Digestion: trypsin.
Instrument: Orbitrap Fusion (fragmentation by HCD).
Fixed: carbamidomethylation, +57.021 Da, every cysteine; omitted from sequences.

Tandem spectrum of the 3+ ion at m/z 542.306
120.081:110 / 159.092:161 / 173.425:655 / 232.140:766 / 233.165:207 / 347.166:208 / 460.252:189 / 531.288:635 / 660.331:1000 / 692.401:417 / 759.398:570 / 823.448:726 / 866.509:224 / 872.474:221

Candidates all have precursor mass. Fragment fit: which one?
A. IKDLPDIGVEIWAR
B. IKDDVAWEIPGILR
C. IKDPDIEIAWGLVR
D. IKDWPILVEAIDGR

D, IKDWPILVEAIDGR.

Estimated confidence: 0.99
Ions assigned: 159.092: W immonium; 232.140: y2; 347.166: y3; 460.252: y4; 531.288: y5; 660.331: y6; 759.398: y7; 866.509: b7; 872.474: y8